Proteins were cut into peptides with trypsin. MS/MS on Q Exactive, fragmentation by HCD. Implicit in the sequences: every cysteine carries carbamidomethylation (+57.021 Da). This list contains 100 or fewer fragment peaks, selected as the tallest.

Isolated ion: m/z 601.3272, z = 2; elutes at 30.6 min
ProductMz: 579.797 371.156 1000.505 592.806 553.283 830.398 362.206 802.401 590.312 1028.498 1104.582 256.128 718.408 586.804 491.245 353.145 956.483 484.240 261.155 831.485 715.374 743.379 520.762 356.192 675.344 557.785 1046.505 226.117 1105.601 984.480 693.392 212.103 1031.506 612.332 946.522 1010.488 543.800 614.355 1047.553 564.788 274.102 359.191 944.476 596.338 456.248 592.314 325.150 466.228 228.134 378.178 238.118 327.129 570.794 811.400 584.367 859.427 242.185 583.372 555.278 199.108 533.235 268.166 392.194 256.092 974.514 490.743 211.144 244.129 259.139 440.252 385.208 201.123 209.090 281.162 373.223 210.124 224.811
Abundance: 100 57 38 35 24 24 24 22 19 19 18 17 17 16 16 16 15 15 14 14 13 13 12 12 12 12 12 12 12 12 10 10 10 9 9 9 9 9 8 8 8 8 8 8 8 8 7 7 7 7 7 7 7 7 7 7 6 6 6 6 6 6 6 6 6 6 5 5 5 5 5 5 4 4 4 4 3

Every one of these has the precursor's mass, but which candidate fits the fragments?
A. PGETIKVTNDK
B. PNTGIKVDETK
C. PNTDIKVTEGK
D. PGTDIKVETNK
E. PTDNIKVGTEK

PGTDIKVETNK, choice D. The matched b and y ions number 2 for A, 2 for B, 2 for C, 13 for D and 2 for E.

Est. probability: 0.99
Annotation:
* 371.156 = b4
* 592.806 = prec-NH3^2
* 362.206 = y3
* 590.312 = y5
* 1104.582 = y10
* 256.128 = b3
* 718.408 = y6
* 491.245 = y4
* 353.145 = b4-H2O
* 484.240 = b5
* 261.155 = y2
* 831.485 = y7
* 693.392 = b7-H2O
* 612.332 = b6
* 946.522 = y8
* 543.800 = y10-H2O^2
* 1047.553 = y9
* 274.102 = internal-GTD
* 456.248 = a5
* 592.314 = prec-H2O^2
* 466.228 = b5-H2O
* 228.134 = a3
* 238.118 = b3-H2O
* 256.092 = internal-GTD-H2O
* 244.129 = y2-NH3